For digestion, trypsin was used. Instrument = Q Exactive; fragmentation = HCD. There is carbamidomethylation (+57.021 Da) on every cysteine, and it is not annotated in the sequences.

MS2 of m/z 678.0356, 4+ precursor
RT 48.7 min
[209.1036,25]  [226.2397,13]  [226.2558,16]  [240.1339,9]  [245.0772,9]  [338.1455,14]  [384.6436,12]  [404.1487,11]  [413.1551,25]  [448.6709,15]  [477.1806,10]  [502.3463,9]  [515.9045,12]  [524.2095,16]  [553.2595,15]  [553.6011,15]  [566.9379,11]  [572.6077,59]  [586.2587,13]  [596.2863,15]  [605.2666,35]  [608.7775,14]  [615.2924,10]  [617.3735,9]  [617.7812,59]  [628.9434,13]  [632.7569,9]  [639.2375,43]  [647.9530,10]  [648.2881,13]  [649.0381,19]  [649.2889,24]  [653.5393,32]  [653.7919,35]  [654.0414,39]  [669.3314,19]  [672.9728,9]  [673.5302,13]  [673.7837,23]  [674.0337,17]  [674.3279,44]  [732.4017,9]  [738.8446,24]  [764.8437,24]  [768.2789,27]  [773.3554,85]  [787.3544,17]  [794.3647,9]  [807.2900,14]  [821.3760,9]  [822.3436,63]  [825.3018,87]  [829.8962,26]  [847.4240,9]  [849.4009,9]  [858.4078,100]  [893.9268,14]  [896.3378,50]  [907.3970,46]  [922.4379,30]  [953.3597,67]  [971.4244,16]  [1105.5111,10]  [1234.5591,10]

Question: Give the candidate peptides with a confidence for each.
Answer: AHEGEDEGAGLS[Phospho]ELEEEDDDAKRK
Posterior probability: 99%

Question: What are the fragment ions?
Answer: [(209.10, "b2"), (245.08, "int. ED"), (338.15, "b3"), (384.64, "b7++"), (404.15, "b8-H2O++"), (413.16, "b8++"), (448.67, "b9++"), (477.18, "b10++"), (502.35, "y4"), (524.21, "b5"), (553.26, "y9++"), (586.26, "y14+++"), (605.27, "y15+++"), (608.78, "y10-H2O++"), (617.37, "y5"), (617.78, "y10++"), (628.94, "y16+++"), (632.76, "b13-H3PO4++"), (639.24, "b6"), (647.95, "y17+++"), (648.29, "y17+++ M+1"), (653.54, "p-H3PO4++++"), (653.79, "p-H3PO4++++ M+1"), (654.04, "p-H3PO4++++ M+2"), (673.53, "p-H2O++++"), (673.78, "p-NH3++++"), (674.03, "p-NH3++++ M+1"), (674.33, "y11++"), (732.40, "y6"), (738.84, "y12++"), (768.28, "b7"), (773.36, "y13-H3PO4++"), (807.29, "b8-H2O"), (822.34, "y13++"), (825.30, "b8"), (829.90, "y14-H3PO4++"), (847.42, "y7"), (858.41, "y15-H3PO4++"), (893.93, "y16-H3PO4++"), (896.34, "b9"), (907.40, "y15++"), (922.44, "y17-H3PO4++"), (953.36, "b10"), (971.42, "y17++"), (1105.51, "y9"), (1234.56, "y10")]

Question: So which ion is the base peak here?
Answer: The peak at m/z 858.4078 is y15-H3PO4++: the last 15 residues (GLSELEEEDDDAKRK), charge 2+ after loss of phosphoric acid.

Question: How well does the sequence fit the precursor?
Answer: The theoretical value, m/z 678.0344, yields a relative error of +1.7 ppm.

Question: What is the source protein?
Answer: DNAJ protein JJJ1 homolog (JJJ1, Q9C911), residues 281 to 304 (not unique: other genes encoding it, 1).

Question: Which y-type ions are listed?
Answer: y4, y5, y6, y7, y9, y10, y11, y12, y13, y14, y15, y16 and y17.